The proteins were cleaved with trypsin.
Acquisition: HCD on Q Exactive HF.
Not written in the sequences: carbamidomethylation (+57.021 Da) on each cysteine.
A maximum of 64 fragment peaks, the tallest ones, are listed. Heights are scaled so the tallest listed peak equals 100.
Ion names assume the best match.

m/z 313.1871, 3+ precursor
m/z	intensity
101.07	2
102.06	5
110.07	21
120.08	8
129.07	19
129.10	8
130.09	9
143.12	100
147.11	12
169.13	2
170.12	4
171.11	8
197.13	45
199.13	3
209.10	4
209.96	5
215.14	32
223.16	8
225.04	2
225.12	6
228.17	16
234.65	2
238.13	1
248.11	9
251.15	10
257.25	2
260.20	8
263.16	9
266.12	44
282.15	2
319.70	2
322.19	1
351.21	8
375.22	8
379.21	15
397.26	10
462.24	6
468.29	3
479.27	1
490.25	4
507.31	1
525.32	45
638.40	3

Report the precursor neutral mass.
936.539 Da [(m/z − 1.00728) × 3].

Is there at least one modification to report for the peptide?
The answer is no.

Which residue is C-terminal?
That is lysine (K).

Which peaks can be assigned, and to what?
- y1 +K, 147.11
- y2 +I, 260.20
- y3 +H, 397.26
- y3++, 199.13
- y4 +A, 468.29
- y4++, 234.65
- y5 +G, 525.32
- y5++, 263.16
- y6 +I, 638.40
- y6++, 319.70
- b2 +GI, 171.11
- y1-H2O, 129.10
- y1-NH3, 130.09
- y7-H2O++, 375.22
- b3-H2O, 282.15
- a2, 143.12
- int GA-CO, 101.07
- int GA, 129.07
- int AH, 209.10
- int HI-CO, 223.16
- int HI, 251.15
- int GAH, 266.12
- int AHI, 322.19
- int IGAH, 379.21
- E immonium, 102.06
- H immonium, 110.07

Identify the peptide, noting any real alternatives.
#1 GIEIGAHIK - 99%

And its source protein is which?
Chorismate synthase (aroC, Q187E5), residues 149 to 157.

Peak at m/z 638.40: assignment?
m/z: 638.40 | Ion: y6 | Description: the last 6 residues (IGAHIK), charge 1+